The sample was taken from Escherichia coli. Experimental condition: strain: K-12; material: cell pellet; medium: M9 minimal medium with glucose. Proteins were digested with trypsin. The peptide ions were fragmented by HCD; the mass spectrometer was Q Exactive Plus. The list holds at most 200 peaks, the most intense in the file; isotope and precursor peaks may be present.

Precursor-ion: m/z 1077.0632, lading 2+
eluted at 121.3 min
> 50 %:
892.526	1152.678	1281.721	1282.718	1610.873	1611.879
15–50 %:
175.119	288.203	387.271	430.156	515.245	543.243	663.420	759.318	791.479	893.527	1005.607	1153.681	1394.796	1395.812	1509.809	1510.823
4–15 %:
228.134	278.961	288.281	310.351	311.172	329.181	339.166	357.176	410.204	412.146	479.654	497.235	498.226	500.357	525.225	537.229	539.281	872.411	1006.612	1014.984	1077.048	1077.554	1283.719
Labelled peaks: 175.119 -> y1 +R, 288.203 -> y2 +L, 387.271 -> y3 +V, 500.357 -> y4 +L, 663.420 -> y5 +Y, 791.479 -> y6 +Q, 892.526 -> y7 +T, 1005.607 -> y8 +I, 1152.678 -> y9 +F, 1281.721 -> y10 +E, 1394.796 -> y11 +I, 1610.873 -> y13 +TD, 430.156 -> b5, 543.243 -> b6 +I, 759.318 -> b8 +TD, 872.411 -> b9 +I, 412.146 -> b5-H2O, 525.225 -> b6-H2O, 515.245 -> a6, 228.134 -> int GGI, 329.181 -> int GGIT, 357.176 -> int EGGI, 893.527 -> y7+i, 1006.612 -> y8+i, 1153.681 -> y9+i, 1282.718 -> y10+i, 1283.719 -> y10+2i, 1611.879 -> y13+i
Sequence: ADEGGITDIEFITQYLVLR (prob. 0.99)
Mods: none
Formula: C97H153N23O32
Calculated monoisotopic mass: 2152.1052 Da
Precursor mass error: +3.1 ppm
Explained intensity: 81%
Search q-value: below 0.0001
Taxon: Escherichia coli
Neutral mass: 2152.112 Da
Residues the ladder does not order: A1-G5, T7-D8